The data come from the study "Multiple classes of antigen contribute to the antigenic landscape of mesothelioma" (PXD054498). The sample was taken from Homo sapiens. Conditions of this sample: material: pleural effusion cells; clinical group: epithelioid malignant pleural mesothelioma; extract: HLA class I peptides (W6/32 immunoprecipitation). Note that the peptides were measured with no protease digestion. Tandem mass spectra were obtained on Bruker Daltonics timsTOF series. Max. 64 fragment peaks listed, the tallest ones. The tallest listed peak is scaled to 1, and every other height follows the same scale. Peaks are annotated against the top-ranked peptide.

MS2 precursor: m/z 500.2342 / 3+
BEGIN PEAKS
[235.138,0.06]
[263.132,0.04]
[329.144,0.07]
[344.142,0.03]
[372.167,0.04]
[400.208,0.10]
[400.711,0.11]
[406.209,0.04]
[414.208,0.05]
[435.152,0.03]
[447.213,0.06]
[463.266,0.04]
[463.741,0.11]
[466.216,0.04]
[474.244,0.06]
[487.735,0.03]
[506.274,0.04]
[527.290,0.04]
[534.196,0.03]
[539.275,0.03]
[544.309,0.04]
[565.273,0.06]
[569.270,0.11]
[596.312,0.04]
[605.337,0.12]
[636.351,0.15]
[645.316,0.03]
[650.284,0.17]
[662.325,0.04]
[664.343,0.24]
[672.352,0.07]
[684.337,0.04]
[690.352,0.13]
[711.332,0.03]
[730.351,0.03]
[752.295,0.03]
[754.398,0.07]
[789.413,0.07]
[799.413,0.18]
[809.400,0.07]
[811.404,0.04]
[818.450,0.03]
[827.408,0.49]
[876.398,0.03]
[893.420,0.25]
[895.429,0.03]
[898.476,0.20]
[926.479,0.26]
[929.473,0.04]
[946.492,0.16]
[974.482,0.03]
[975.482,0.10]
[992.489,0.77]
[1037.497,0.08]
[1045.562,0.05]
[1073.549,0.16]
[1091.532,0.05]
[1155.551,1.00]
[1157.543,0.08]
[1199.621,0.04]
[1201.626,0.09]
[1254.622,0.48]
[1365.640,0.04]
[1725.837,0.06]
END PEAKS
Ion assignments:
y_2	329.144
b_3	344.142
internal SHF	372.167
y_7 2+	447.213
y_8-H2O 2+	487.735
internal YVSR	506.274
y_9-H2O 2+	569.270
y_5	650.284
y_7-NH3	876.398
y_7	893.420
y_8-H2O	974.482
y_8	992.489
y_9	1155.551
y_10	1254.622
y_11-H2O	1365.640
Plausible peptides:
1) DEVYVSRPSHFY - 99%
Mods: none; Share of listed intensity explained: 43%; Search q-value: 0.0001; Protein: Signal transducer and activator of transcription 2 (STAT2, P52630); Location: 830-841; Organism: Homo sapiens